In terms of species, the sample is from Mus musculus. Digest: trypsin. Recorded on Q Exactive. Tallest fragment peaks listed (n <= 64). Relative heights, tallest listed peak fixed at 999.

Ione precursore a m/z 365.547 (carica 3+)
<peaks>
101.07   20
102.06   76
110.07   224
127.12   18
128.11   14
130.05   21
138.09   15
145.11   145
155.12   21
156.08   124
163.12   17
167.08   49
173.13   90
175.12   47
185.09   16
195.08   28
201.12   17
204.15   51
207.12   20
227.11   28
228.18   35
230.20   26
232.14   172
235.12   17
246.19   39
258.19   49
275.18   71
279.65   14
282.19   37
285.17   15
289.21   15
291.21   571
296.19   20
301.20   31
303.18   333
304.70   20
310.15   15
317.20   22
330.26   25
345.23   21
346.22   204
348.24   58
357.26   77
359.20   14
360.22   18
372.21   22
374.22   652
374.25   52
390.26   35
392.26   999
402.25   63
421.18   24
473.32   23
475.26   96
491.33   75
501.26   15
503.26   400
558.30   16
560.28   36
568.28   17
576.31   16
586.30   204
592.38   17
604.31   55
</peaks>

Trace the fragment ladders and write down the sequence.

Precursor m/z = 365.547, charge = 3+, neutral mass = 1093.619 Da.

y series, read from the C-terminus, starting from water plus a proton (19.018):
y1 291.21: +272.19 = K(+144.10)
y2 392.26: +101.05 = T
y3 491.33: +99.07 = V
y4 592.38: +101.05 = T
From: last y ion; to: whole peptide (MH+); difference: 502.25 = a stretch that the mass alone does not identify

Beginning at a proton (1.007), read the b ions from the N-terminus:
b1 232.14: +231.13 = S with the terminal +144.10
b2 303.18: +71.04 = A
b3 374.22: +71.04 = A
b4 503.26: +129.04 = E
b5 604.31: +101.05 = T
Delta (MH+ - H2O - last b): 472.31 = a stretch that the mass alone does not identify

The peptide matched here is [iTRAQ4plex]-SAAETVTK[iTRAQ4plex]; its mass is calculated as 1093.622 Da.

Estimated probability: 0.99
Fragment matches:
102.06: imm. E
145.11: intact tag
173.13: int(TV-CO)
201.12: int(TV)
204.15: a1
232.14: b1
275.18: a2
285.17: b2-H2O
291.21: y1
303.18: b2
346.22: a3
374.22: b3
374.25: y2-H2O
392.26: y2
473.32: y3-H2O
475.26: a4
491.33: y3
503.26: b4
576.31: a5
586.30: b5-H2O
592.38: y4
604.31: b5